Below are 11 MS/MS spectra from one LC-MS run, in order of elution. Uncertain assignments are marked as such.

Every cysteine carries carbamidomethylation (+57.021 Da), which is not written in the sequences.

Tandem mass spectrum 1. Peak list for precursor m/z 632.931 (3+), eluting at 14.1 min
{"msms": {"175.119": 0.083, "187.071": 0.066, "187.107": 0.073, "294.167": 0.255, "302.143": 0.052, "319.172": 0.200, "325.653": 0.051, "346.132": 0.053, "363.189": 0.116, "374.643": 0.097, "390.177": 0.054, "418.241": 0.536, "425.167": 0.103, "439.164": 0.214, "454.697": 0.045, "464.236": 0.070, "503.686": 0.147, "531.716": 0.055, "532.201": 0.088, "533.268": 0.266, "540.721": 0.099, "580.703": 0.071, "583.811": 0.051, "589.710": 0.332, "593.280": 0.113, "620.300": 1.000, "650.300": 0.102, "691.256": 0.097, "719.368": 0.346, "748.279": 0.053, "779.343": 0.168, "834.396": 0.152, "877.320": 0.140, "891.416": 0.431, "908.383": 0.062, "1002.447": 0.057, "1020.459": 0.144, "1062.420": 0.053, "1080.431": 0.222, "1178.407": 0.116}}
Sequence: RHS(ph)TEGEEGDVSDVGSR - 85% or RHST(ph)EGEEGDVSDVGSR - 10%
Same sequence; the site is what is uncertain.
PTMs: phosphorylation on S3; Cleavages seen: 12 of 16; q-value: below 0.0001; Protein's organism: Mus musculus
Fragment ions, assuming the first: {"y1 +R": 175.119, "y3 +GS": 319.172, "y4 +V": 418.241, "y5 +D": 533.268, "y6 +S": 620.300, "y7 +V": 719.368, "y8 +D": 834.396, "y9 +G": 891.416, "y10 +E": 1020.459, "b2 +RH": 294.167, "b5 +S(ph)TE": 691.256, "b5^2+": 346.132, "b6 +G": 748.279, "b6^2+": 374.643, "b7 +E": 877.320, "b7^2+": 439.164, "b8^2+ +E": 503.686, "b9^2+ +G": 532.201, "b10 +D": 1178.407, "b10^2+": 589.710, "y3-NH3": 302.143, "y10-H2O": 1002.447, "b3-H3PO4": 363.189, "b4-H3PO4": 464.236, "b5-H3PO4": 593.280, "b6-H3PO4": 650.300, "b6-H3PO4^2+": 325.653, "b7-H3PO4": 779.343, "b7-H3PO4^2+": 390.177, "b8-H3PO4": 908.383, "b8-H3PO4^2+": 454.697, "b10-H3PO4": 1080.431, "b10-H3PO4^2+": 540.721, "b10-H2O^2+": 580.703, "int EG": 187.071, "int VS": 187.107}

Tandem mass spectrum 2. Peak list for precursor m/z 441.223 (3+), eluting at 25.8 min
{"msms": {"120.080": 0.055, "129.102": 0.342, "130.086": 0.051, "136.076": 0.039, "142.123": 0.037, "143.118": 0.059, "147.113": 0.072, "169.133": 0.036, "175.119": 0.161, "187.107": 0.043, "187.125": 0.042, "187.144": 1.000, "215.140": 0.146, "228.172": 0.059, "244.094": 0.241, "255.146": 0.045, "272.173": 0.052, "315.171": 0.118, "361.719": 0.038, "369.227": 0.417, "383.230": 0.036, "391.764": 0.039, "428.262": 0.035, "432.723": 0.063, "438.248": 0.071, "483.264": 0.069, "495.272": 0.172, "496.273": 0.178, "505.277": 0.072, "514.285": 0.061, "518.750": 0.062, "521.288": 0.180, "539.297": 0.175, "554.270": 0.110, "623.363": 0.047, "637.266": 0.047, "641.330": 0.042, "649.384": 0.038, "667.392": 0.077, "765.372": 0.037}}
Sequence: TLAGDVKTS(ph)PPR - 95%
PTMs: phosphorylation on S9; Cleavages seen: 8 of 11; Protein's organism: Mus musculus
Fragment ions: {"y1 +R": 175.119, "y2 +P": 272.173, "y3 +P": 369.227, "y5 +TS(ph)": 637.266, "y6 +K": 765.372, "y7^2+ +V": 432.723, "y9^2+ +GD": 518.750, "y10^2+ +A": 554.270, "b2 +TL": 215.140, "y2-NH3": 255.146, "y4-H3PO4": 438.248, "y5-H3PO4": 539.297, "y6-H3PO4": 667.392, "y10-H3PO4^2+": 505.277, "a2": 187.144, "int VK": 228.172, "int AGD": 244.094}

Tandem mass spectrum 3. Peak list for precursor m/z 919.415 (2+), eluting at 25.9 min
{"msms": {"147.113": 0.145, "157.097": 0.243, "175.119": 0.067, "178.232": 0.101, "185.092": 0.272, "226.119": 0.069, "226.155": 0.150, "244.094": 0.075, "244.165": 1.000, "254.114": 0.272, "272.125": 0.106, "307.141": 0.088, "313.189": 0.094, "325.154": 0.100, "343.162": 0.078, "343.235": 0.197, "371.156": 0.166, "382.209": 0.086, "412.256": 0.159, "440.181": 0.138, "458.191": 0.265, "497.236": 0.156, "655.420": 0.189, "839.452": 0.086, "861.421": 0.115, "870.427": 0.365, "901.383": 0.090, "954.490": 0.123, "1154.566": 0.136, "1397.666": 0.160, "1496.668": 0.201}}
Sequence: SPSADQSLDDS(ph)PSKVPK - 98%
PTMs: phosphorylation on S11; Cleavages seen: 9 of 16; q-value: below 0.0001; Protein's organism: Mus musculus
Fragment ions: {"y1 +K": 147.113, "y2 +P": 244.165, "y3 +V": 343.235, "y6 +PSK": 655.420, "b2 +SP": 185.092, "b3 +S": 272.125, "b4 +A": 343.162, "b5 +D": 458.191, "b9": 901.383, "y2-H2O": 226.155, "y8-H3PO4": 839.452, "y9-H3PO4": 954.490, "b3-H2O": 254.114, "b4-H2O": 325.154, "b5-H2O": 440.181, "a2": 157.097, "parent-H3PO4^2+": 870.427, "int DQ": 244.094, "int PSK": 313.189, "int PSAD": 371.156, "int PSKV": 412.256}

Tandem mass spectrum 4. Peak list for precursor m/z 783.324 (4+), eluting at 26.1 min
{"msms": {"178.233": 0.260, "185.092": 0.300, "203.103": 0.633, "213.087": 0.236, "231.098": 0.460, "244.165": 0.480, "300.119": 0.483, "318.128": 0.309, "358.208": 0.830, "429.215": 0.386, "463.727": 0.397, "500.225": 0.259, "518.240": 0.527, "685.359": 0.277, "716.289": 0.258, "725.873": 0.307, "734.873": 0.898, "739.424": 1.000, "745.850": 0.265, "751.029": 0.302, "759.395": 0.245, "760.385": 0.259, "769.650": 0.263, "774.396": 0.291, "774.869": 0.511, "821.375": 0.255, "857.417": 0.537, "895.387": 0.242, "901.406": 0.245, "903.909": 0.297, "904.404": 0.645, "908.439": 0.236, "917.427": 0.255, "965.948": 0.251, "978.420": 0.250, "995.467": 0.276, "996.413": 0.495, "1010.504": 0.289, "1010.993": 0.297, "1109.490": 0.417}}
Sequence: TPDGGHSSQEIKSETSS(ph)NPSS(ph)PEICPNK - 45% or TPDGGHSSQEIKSETSSNPS(ph)S(ph)PEICPNK - 25%
Same sequence; the site is what is uncertain.
Fragment ions, assuming the first: {"y3 +PNK": 358.208, "y4 +C": 518.240, "y7 +PEI": 857.417, "y7^2+": 429.215, "b10": 996.413, "b11 +I": 1109.490, "b16^2+": 821.375, "y8-H3PO4^2+": 463.727, "int SET-H2O": 300.119, "int SET": 318.128}

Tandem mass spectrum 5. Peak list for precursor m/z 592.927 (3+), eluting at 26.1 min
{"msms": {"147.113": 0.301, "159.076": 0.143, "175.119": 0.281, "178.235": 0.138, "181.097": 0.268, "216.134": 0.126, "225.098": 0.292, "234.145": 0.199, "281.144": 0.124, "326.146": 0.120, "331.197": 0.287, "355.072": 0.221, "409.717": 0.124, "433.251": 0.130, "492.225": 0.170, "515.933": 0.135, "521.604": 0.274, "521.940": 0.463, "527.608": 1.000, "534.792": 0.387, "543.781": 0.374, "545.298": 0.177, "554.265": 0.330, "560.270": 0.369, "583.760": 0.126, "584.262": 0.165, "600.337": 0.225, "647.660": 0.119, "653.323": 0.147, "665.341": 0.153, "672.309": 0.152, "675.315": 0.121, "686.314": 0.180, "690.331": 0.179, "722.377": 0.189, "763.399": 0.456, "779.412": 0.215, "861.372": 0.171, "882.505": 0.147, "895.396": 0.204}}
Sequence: HSTPS(ph)PTKYSLS(ph)PSK - 75% or HSTPS(ph)PTKYS(ph)LSPSK - 20%
Same sequence; the site is what is uncertain.
Protein's organism: Mus musculus
Fragment ions, assuming the first: {"y1 +K": 147.113, "y2 +S": 234.145, "y3 +P": 331.197, "y7": 861.372, "b2 +HS": 225.098, "b3 +T": 326.146, "y2-H2O": 216.134, "y6-H3PO4": 600.337, "y7-H3PO4": 763.399, "y10-H3PO4^2+": 545.298, "b5-H3PO4": 492.225, "parent-H3PO4^3+": 560.270}

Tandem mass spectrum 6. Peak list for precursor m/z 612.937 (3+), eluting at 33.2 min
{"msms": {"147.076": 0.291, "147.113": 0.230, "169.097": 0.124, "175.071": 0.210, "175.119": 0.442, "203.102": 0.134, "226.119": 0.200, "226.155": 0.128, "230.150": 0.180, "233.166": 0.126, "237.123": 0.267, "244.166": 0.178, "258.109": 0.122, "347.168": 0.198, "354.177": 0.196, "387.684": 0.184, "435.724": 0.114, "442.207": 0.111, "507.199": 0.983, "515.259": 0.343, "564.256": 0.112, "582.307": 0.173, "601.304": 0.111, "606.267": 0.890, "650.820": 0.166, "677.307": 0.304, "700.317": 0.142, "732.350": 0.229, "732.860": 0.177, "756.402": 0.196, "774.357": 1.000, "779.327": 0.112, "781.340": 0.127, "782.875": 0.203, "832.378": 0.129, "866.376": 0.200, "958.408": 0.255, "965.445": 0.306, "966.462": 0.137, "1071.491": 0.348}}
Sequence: SSTYTKLS(ph)DPAVCGDR - 99%
PTMs: phosphorylation on S8; Cleavages seen: 8 of 15; Protein's organism: Mus musculus
Fragment ions: {"y1 +R": 175.119, "y3 +GD": 347.168, "y4 +C": 507.199, "y5 +V": 606.267, "y6 +A": 677.307, "y7 +P": 774.357, "y7^2+": 387.684, "y13^2+": 781.340, "b2 +SS": 175.071, "y9-H3PO4": 958.408, "y10-H3PO4": 1071.491, "y12-H3PO4^2+": 650.820, "y13-H3PO4^2+": 732.350, "y14-H3PO4^2+": 782.875, "y15-H2O^2+": 866.376, "b3-H2O": 258.109, "a2": 147.076, "int PA": 169.097, "int TK": 230.150}

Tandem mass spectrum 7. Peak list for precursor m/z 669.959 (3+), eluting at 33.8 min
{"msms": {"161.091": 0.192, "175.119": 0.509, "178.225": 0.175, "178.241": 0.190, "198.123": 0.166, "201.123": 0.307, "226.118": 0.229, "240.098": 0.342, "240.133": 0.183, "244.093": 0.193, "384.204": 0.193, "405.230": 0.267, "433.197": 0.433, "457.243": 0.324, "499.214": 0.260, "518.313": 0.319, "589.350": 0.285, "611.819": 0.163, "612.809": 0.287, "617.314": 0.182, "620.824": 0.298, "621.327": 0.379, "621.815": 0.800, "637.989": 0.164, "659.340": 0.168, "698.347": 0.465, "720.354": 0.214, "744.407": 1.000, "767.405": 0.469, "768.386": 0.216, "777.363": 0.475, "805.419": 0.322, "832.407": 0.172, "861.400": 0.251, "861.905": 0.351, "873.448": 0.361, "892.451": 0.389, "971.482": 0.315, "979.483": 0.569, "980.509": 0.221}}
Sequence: STS(ph)VDDTDKSSSEAIMVR - 55% or S(ph)TSVDDTDKSSSEAIMVR - 25% or ST(ph)SVDDTDKSSSEAIMVR - 20%
Same sequence; the site is what is uncertain.
Protein's organism: Mus musculus
Fragment ions, assuming the first: {"y1 +R": 175.119, "y3 +MV": 405.230, "y4 +I": 518.313, "y5 +A": 589.350, "y7 +SE": 805.419, "y8 +S": 892.451, "y9 +S": 979.483, "y11^2+ +DK": 611.819, "y14^2+ +DDT": 777.363, "y16-H3PO4^2+": 861.400, "a2": 161.091, "y16-H3PO4^2+ isotope": 861.905}

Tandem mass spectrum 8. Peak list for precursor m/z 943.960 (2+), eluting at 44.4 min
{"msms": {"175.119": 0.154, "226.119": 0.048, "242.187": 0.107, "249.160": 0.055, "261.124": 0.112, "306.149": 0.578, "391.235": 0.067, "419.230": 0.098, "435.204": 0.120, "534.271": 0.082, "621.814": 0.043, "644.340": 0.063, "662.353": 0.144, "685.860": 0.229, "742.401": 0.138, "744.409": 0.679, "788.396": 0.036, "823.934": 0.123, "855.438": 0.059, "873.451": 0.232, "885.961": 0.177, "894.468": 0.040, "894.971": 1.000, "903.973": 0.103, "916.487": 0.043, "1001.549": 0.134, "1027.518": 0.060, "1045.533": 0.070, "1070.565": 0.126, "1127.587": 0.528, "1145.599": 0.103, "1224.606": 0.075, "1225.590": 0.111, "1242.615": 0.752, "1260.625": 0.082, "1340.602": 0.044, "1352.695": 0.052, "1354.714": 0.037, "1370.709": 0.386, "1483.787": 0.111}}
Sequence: AAYLKDGS(ph)KEPIVEMR - 99%
PTMs: phosphorylation on S8; Cleavages seen: 10 of 15; Protein's organism: Mus musculus
Fragment ions: {"y1 +R": 175.119, "y3 +EM": 435.204, "y4 +V": 534.271, "y6 +PI": 744.409, "y7 +E": 873.451, "y8 +K": 1001.549, "y11 +DGS(ph)": 1340.602, "b3 +AAY": 306.149, "b4 +L": 419.230, "b6 +KD": 662.353, "y7-H2O": 855.438, "y9-H3PO4": 1070.565, "y10-H3PO4": 1127.587, "y11-H3PO4": 1242.615, "y11-H3PO4^2+": 621.814, "y12-H3PO4": 1370.709, "y12-H3PO4^2+": 685.860, "y14-H3PO4^2+": 823.934, "b6-H2O": 644.340, "b8-H3PO4": 788.396, "b9-H3PO4": 916.487, "b10-H3PO4": 1045.533, "b14-H3PO4": 1483.787, "b14-H3PO4^2+": 742.401, "a4": 391.235, "parent-H3PO4^2+": 894.971, "int LK": 242.187}

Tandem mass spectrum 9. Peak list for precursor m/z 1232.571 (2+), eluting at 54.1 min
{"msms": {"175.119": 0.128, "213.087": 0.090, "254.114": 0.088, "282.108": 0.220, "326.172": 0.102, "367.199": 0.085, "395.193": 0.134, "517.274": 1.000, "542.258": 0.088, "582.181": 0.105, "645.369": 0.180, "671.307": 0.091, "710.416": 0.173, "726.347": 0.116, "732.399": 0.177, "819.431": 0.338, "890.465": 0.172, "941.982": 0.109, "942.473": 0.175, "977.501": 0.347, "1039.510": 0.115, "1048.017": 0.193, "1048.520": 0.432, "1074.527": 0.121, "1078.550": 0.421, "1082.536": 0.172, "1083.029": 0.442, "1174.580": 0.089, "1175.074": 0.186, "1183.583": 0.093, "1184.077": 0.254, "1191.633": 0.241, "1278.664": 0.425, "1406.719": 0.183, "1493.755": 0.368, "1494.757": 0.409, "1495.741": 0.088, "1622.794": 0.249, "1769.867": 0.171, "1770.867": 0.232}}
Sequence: TTS(ph)PDLFESQSLTSASSKPSSAR - 90%
PTMs: phosphorylation on S3; Cleavages seen: 16 of 22; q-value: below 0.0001; Protein's organism: Mus musculus
Fragment ions: {"y1 +R": 175.119, "y5": 517.274, "y6 +K": 645.369, "y7 +S": 732.399, "y8 +S": 819.431, "y9 +A": 890.465, "y10 +S": 977.501, "y11 +T": 1078.550, "y12 +L": 1191.633, "y13 +S": 1278.664, "y14 +Q": 1406.719, "y15 +S": 1493.755, "y16 +E": 1622.794, "y17 +F": 1769.867, "y18^2+ +L": 941.982, "y20^2+ +PD": 1048.017, "b5": 582.181, "y20-NH3^2+": 1039.510, "y21-H3PO4^2+": 1082.536, "parent-H3PO4^2+": 1183.583, "int PD": 213.087, "int PDL": 326.172, "y20^2+ isotope": 1048.520, "parent-H3PO4^2+ isotope": 1184.077, "y15 isotope": 1494.757, "y17 isotope": 1770.867}

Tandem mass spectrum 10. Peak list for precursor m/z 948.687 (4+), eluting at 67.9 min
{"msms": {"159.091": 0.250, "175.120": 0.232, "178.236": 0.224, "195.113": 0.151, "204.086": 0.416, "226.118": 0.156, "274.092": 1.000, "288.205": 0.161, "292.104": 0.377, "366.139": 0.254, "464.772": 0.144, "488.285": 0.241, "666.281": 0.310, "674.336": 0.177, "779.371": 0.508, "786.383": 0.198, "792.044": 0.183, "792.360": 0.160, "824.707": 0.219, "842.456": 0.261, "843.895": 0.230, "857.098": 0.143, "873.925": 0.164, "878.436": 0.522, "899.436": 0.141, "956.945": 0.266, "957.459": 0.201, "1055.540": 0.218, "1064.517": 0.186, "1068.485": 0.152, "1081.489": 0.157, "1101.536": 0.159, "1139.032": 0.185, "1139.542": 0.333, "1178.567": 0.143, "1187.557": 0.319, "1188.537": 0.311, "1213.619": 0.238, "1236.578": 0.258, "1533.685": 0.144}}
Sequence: EHAQEAIVWQQPPPTS(ph)PEPLEDEDRQTDAELR - 80% or EHAQEAIVWQQPPPT(ph)SPEPLEDEDRQTDAELR - 10%
Same sequence; the site is what is uncertain.
Fragment ions, assuming the first: {"y1 +R": 175.120, "y2 +L": 288.205, "y4 +AE": 488.285, "y14^2+": 843.895, "y16^2+ +PE": 956.945, "y20^3+": 792.360, "y21^3+ +P": 824.707, "b6": 666.281, "b7 +I": 779.371, "b8 +V": 878.436, "b9 +W": 1064.517, "y13-H2O^2+": 786.383, "y20-H3PO4^2+": 1139.032, "y21-H3PO4^2+": 1187.557, "imm W": 159.091, "y20-H3PO4^2+ isotope": 1139.542}

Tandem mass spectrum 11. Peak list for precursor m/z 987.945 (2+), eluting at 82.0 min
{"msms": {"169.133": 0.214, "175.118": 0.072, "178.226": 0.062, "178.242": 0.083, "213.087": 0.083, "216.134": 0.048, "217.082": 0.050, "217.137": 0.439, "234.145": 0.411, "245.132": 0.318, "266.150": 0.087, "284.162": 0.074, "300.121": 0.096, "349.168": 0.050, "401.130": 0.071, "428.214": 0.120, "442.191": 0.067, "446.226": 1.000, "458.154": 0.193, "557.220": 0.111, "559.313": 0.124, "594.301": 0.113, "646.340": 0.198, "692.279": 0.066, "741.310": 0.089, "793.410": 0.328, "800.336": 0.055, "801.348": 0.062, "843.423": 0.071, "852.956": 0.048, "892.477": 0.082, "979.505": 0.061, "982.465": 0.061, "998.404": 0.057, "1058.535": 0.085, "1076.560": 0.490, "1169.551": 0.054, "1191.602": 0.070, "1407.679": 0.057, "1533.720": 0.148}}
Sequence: IMVGS(ph)TDDPSVFSLPDSK - 85% or IMVGST(ph)DDPSVFSLPDSK - 15%
Same sequence; the site is what is uncertain.
PTMs: phosphorylation on S5; Cleavages seen: 12 of 17; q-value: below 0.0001; Protein's organism: Mus musculus
Fragment ions, assuming the first: {"y2 +SK": 234.145, "y3 +D": 349.168, "y4 +P": 446.226, "y5 +L": 559.313, "y6 +S": 646.340, "y7 +F": 793.410, "y8 +V": 892.477, "y9 +S": 979.505, "y10 +P": 1076.560, "y11 +D": 1191.602, "y13 +TD": 1407.679, "b2 +IM": 245.132, "y2-H2O": 216.134, "y4-H2O": 428.214, "y15-H3PO4": 1533.720, "b8-H3PO4": 801.348, "a2": 217.137, "int DP": 213.087, "int TD": 217.082, "int PSV-H2O": 266.150, "int PSV": 284.162, "int DPS": 300.121}

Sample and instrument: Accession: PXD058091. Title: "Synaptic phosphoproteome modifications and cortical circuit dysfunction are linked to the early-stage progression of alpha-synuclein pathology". Material from Mus musculus was analysed. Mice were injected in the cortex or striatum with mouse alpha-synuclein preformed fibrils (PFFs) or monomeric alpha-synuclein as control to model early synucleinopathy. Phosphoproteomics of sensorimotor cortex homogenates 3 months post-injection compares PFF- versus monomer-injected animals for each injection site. Sample details: strain: C57; material: sensorimotor cortex homogenate; treatment: monomeric alpha-synuclein (control); time: 3 months post-injection; extract: phosphopeptide enrichment (PolyMAC). Digest: trypsin. Instrument used: Orbitrap Fusion Lumos. Fragmentation used: HCD.